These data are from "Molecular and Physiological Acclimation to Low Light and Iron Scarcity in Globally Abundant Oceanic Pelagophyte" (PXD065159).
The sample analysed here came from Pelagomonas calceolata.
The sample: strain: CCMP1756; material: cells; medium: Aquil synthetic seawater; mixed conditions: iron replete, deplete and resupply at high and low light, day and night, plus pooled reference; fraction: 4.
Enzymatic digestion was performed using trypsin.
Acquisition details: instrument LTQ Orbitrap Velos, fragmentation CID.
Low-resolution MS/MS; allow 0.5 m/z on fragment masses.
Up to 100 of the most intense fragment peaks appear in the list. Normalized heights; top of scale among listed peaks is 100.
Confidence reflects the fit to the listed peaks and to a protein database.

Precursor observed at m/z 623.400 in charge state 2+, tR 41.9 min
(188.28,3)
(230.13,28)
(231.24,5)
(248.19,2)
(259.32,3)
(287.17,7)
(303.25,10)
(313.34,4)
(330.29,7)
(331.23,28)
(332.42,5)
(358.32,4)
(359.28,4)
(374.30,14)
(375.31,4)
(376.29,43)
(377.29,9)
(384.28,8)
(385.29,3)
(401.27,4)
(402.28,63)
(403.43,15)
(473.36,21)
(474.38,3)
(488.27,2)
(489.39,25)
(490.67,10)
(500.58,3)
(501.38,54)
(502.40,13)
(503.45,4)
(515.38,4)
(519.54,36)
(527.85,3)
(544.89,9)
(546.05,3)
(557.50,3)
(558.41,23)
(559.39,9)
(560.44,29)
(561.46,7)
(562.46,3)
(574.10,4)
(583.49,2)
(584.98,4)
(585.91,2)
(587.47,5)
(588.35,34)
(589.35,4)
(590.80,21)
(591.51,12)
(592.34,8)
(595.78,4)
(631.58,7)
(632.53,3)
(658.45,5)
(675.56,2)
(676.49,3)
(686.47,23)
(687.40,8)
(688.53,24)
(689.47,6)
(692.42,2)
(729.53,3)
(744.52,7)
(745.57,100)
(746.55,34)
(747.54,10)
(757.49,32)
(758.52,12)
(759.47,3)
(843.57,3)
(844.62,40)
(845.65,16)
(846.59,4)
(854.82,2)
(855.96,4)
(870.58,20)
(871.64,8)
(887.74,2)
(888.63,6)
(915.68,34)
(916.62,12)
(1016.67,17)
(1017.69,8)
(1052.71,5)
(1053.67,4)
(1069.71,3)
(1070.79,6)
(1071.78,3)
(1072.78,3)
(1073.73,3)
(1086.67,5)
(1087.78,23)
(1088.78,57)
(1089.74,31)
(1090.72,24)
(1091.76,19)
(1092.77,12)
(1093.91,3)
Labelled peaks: 376.29 y1 | 489.39 y2 | 560.44 y3 | 631.58 y4 | 688.53 y5 | 745.57 y6 | 844.62 y7 | 915.68 y8 | 331.23 b1 | 402.28 b2 | 501.38 b3 | 558.41 b4 | 686.47 b6 | 757.49 b7 | 870.58 b8 | 358.32 y1-H2O | 384.28 b2-H2O | 303.25 a1 | 374.30 a2 | 473.36 a3 | 587.47 a5 | 658.45 a6 | 729.53 a7 | 377.29 y1+i | 403.43 b2+i | 502.40 b3+i | 559.39 b4+i | 561.46 y3+i | 632.53 y4+i | 687.40 b6+i | 689.47 y5+i | 746.55 y6+i | 758.52 b7+i | 845.65 y7+i | 871.64 b8+i | 916.62 y8+i
Interpretation: (+229.16)-TAVGGAALK(+229.16) (firm)
Modifications: a TMT 6/10/11-plex tag on the N-terminus and a TMT 6/10/11-plex tag on K9; Monoisotopic mass: 1244.7858 Da; Cleavages seen: 8 of 8; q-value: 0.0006; Neutral mass: 1244.785 Da; Residues whose order the peaks leave open: none